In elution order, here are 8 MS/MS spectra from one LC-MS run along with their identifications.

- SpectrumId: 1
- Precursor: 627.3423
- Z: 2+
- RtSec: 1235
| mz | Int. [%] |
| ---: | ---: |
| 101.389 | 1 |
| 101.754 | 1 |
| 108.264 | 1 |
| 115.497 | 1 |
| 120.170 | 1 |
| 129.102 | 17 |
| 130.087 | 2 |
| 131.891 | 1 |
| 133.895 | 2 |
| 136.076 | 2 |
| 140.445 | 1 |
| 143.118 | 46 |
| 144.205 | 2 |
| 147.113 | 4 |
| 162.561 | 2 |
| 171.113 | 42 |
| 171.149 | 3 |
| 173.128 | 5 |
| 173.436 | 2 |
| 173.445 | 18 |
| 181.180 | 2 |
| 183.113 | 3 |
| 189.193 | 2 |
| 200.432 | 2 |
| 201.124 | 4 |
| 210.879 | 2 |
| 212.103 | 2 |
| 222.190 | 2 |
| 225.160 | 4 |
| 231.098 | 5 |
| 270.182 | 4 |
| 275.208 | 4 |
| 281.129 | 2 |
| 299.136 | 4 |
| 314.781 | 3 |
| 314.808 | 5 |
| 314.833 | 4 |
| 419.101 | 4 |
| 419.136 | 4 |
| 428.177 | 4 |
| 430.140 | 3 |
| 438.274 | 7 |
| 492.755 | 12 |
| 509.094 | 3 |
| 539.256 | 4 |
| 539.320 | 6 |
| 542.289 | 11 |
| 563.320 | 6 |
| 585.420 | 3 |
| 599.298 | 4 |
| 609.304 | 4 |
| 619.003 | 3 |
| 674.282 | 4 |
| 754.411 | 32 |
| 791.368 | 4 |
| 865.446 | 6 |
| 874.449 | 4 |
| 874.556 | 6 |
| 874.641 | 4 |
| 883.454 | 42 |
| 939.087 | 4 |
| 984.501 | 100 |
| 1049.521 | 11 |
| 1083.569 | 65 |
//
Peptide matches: {"AVVTESQTYKK": "high"}
Marked peaks:
ion	m/z
y(1)-H2O	129.102
y(1)-NH3	130.087
Y immonium	136.076
a(2)	143.118
y(1)	147.113
b(2)	171.113
int VT-CO	173.128
int VT-H2O	183.113
int VT	201.124
int TE	231.098
b(3)	270.182
y(2)	275.208
y(3)	438.274
y(8)^2	492.755
y(4)	539.320
y(9)^2	542.289
y(6)	754.411
y(7)-H2O	865.446
y(7)	883.454
y(8)	984.501
y(9)	1083.569

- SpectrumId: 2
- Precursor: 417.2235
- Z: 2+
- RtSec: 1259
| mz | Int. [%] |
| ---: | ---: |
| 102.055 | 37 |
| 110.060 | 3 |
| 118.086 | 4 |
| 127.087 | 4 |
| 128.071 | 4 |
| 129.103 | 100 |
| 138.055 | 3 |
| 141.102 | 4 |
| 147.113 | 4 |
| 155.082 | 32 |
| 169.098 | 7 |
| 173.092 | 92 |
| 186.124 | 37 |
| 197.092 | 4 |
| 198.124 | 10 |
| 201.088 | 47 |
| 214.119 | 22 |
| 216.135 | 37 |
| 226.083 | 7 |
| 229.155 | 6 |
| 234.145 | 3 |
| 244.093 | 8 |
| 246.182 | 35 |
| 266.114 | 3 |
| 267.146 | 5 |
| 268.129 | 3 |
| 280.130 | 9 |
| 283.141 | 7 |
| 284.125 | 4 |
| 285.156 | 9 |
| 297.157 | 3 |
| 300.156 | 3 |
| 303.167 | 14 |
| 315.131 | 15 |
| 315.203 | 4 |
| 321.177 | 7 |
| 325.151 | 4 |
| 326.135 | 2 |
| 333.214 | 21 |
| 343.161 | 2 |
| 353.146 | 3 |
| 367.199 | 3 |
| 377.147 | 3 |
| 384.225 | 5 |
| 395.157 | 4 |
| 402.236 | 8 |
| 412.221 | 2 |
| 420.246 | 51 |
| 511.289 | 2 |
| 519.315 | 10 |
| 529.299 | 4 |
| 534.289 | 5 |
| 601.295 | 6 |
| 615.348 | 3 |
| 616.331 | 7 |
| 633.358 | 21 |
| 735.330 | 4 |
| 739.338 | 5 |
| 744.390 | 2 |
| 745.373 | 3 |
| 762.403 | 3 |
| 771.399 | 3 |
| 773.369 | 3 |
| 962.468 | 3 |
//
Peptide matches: {"AENVSSKV": "high"}
Marked peaks:
ion	m/z
E immonium	102.055
y(1)	118.086
a(2)	173.092
int NV-CO	186.124
int SK-H2O	198.124
b(2)	201.088
int NV	214.119
int SK	216.135
int EN-H2O	226.083
y(2)-NH3	229.155
int EN	244.093
y(2)	246.182
int SSK-H2O	285.156
int SSK	303.167
b(3)	315.131
y(3)-H2O	315.203
int ENV-H2O	325.151
y(3)	333.214
int ENV	343.161
y(4)-H2O	402.236
y(4)	420.246
y(5)	519.315
y(6)-H2O	615.348
y(6)-NH3	616.331
y(6)	633.358
y(7)-H2O	744.390
y(7)-NH3	745.373
y(7)	762.403

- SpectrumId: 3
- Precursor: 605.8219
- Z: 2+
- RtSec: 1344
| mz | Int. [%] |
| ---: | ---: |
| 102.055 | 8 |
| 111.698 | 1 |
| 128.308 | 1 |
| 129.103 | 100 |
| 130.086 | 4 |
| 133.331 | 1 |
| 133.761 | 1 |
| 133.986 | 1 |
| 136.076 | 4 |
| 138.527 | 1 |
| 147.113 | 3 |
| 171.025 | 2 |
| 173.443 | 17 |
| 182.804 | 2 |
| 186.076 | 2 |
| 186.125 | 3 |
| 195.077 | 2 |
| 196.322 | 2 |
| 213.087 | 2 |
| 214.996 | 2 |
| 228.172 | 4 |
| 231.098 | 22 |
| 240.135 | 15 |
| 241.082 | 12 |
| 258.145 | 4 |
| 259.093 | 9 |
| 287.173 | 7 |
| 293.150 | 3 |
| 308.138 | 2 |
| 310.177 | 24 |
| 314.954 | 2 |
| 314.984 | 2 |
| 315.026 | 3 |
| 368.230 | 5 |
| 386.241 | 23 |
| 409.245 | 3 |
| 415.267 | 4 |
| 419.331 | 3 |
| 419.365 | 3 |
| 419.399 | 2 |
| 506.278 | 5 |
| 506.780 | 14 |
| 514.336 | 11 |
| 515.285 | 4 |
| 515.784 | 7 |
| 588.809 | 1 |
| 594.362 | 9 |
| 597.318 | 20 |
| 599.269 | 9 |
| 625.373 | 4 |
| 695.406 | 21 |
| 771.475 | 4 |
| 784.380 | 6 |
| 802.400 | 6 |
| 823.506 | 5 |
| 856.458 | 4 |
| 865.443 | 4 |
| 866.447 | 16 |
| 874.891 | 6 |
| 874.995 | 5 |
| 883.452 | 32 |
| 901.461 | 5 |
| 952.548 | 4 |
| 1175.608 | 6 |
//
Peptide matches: {"EEEKTGKVKY": "high"}
Marked peaks:
ion	m/z
a(1)	102.055
Y immonium	136.076
a(2)	231.098
b(2)-H2O	241.082
b(2)	259.093
int KTG	287.173
y(2)-NH3	293.150
y(2)	310.177
int TGKV	386.241
y(3)	409.245
int KTGK	415.267
b(9)-H2O^2	506.278
b(9)^2	515.285
y(5)	594.362
b(5)-H2O	599.269
y(6)	695.406
b(7)-H2O	784.380
b(7)	802.400
y(7)	823.506
b(8)-H2O	883.452
b(8)	901.461
y(8)	952.548

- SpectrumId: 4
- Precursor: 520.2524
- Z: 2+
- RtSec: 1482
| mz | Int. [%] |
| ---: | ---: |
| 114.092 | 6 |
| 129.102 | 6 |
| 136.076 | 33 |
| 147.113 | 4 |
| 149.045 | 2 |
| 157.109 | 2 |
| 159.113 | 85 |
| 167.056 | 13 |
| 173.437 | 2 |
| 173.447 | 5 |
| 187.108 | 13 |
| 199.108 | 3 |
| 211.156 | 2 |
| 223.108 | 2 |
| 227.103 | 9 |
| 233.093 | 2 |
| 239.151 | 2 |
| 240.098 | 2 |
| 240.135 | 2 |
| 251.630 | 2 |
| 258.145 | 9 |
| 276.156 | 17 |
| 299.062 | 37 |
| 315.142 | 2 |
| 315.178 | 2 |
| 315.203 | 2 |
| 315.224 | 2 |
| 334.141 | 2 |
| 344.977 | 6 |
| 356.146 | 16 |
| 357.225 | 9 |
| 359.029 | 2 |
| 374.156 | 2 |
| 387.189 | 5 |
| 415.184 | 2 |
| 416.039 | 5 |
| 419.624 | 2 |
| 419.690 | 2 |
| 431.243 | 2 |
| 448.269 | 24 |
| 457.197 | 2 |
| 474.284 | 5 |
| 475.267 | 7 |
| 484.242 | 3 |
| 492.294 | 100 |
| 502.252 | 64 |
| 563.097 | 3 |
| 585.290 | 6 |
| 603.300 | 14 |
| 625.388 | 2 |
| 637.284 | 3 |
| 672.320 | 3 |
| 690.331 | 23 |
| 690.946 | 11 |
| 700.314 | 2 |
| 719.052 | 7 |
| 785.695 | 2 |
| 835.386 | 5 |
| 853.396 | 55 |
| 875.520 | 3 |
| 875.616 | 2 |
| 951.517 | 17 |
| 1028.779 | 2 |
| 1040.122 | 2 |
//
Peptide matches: {"SVYSTPEEK": "high"}
Marked peaks:
ion	m/z
y(1)-H2O	129.102
Y immonium	136.076
y(1)	147.113
a(2)	159.113
b(2)	187.108
int TP	199.108
int PE	227.103
y(4)^2	251.630
y(2)-H2O	258.145
y(2)	276.156
int PEE	356.146
y(3)-H2O	387.189
int STPE	415.184
int TPEE	457.197
y(4)-H2O	484.242
y(4)	502.252
y(5)-H2O	585.290
y(5)	603.300
y(6)-H2O	672.320
y(6)	690.331
y(7)-H2O	835.386
y(7)	853.396

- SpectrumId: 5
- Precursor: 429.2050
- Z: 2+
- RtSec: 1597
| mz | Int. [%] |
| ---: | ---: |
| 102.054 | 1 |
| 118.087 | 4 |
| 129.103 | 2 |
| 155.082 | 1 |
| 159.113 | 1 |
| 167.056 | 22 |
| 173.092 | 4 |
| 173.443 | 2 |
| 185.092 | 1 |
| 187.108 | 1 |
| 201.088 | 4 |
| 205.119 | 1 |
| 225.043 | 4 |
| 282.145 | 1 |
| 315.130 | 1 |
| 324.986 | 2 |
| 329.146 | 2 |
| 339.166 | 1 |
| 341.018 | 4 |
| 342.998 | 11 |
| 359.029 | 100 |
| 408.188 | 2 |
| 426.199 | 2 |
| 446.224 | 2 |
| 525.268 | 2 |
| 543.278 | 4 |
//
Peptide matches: {"AENPPSGSV": "fairly high"}
Marked peaks:
ion	m/z
E immonium	102.054
y(1)	118.087
a(2)	173.092
y(2)-H2O	187.108
b(2)	201.088
y(2)	205.119
b(3)	315.130
y(5)	446.224
y(6)-H2O	525.268
y(6)	543.278

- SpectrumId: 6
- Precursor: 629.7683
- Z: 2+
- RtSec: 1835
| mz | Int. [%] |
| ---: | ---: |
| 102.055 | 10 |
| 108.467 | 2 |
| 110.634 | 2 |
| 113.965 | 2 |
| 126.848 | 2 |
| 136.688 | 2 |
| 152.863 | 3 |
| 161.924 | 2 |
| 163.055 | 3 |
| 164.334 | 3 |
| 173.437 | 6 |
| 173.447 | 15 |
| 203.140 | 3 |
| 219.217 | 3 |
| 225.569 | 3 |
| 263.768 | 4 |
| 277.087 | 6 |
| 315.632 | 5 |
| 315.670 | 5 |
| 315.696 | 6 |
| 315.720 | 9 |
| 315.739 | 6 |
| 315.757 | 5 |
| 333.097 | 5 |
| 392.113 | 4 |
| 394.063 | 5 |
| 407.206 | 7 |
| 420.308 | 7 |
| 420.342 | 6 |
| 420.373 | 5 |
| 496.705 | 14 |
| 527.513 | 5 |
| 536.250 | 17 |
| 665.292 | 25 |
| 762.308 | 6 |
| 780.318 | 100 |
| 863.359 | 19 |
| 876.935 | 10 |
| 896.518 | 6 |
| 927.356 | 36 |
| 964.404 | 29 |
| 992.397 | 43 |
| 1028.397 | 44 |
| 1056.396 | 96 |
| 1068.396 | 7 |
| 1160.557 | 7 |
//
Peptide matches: {"RSYEEDM[Oxidation]EIA": "high"}
Marked peaks:
ion	m/z
E immonium	102.055
y(2)	203.140
int M[Oxidation]E	277.087
int EDM[Oxidation]	392.113
b(3)	407.206
b(4)	536.250
b(5)	665.292
b(6)-H2O	762.308
b(6)	780.318
b(7)-CH4SO	863.359
b(7)	927.356
b(8)-CH4SO	992.397
a(8)	1028.397
b(8)	1056.396

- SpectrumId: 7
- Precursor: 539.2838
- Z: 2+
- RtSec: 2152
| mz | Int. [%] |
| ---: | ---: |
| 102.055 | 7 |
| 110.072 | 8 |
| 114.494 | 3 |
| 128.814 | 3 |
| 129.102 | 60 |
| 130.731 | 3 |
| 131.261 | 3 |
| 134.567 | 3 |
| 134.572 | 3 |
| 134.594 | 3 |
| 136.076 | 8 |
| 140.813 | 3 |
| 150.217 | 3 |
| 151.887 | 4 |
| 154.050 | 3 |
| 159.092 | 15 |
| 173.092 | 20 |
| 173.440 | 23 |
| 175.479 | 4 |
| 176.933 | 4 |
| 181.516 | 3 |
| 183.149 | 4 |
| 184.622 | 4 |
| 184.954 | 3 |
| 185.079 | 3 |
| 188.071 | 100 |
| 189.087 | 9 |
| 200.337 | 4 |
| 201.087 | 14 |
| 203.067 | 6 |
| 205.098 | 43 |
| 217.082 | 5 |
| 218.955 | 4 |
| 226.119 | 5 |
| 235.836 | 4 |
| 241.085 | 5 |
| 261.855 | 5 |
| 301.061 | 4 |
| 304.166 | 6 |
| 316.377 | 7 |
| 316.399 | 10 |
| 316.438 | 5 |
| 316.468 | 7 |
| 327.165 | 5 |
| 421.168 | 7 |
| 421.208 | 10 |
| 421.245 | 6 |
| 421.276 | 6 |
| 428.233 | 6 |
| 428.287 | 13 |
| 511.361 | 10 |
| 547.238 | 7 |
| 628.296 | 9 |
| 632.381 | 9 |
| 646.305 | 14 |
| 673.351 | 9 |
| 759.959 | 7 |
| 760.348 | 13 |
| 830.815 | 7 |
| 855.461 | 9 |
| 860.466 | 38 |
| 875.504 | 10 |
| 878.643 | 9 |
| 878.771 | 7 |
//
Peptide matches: {"SDDKTVKVW": "high"}
Marked peaks:
ion	m/z
W immonium	159.092
b(2)	203.067
y(1)	205.098
y(2)	304.166
b(8)-H2O^2	428.233
int TVKV	428.287
b(5)	547.238
b(6)-H2O	628.296
y(5)	632.381
b(6)	646.305
b(8)-H2O	855.461
y(7)	875.504

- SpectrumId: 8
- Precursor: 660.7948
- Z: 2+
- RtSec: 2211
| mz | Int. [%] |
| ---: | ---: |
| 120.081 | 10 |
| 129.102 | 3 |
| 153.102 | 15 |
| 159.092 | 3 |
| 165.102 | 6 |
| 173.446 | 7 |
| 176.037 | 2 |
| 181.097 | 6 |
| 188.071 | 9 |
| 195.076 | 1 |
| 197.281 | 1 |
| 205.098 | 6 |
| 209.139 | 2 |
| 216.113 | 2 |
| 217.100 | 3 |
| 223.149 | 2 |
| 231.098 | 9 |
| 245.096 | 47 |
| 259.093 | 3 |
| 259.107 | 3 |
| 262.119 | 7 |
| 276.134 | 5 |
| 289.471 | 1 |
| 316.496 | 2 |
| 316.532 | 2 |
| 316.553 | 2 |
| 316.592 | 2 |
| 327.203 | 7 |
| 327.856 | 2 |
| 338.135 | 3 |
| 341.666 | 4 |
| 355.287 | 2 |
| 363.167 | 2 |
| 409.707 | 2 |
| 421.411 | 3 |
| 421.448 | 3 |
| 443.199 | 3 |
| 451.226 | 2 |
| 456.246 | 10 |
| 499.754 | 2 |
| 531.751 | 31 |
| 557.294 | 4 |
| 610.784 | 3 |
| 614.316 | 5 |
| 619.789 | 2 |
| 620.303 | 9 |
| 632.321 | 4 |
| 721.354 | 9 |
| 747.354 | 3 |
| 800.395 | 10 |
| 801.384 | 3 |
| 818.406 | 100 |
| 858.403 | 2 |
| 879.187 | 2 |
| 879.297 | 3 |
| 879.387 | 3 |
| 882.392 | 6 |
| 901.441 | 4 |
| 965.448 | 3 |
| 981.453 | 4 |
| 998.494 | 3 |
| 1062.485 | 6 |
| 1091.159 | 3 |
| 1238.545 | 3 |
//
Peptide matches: {"EEPM[Oxidation]PTKETGW": "high"}
Marked peaks:
ion	m/z
W immonium	159.092
y(1)	205.098
int PM[Oxidation]-CO	217.100
a(2)	231.098
int PM[Oxidation]	245.096
b(2)	259.093
y(2)	262.119
int PTK	327.203
b(3)-H2O	338.135
y(3)	363.167
y(7)^2	409.707
int PM[Oxidation]PT	443.199
int PTKE	456.246
y(9)-CH4SO^2	499.754
y(9)^2	531.751
int PTKET	557.294
int PTKETG	614.316
y(5)	620.303
y(6)	721.354
y(7)-H2O	800.395
y(7)-NH3	801.384
y(7)	818.406
y(8)-CH4SO	901.441
y(8)	965.448
y(9)-CH4SO	998.494
y(9)	1062.485

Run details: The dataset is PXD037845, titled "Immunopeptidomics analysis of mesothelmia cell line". Sample: Homo sapiens. HLA class I immunopeptidome of a patient-derived epithelioid mesothelioma cell line, explored to find candidate tumor antigens (cancer testis antigens, endogenous retrovirus-derived and modified peptides) for vaccines. HLA-I peptides were immunoprecipitated from one cell line and fractionated into 10 pooled RP-HPLC fractions, each analysed by LC-MS/MS. These are peptides measured without any protease digest. The instrument used was Orbitrap Fusion.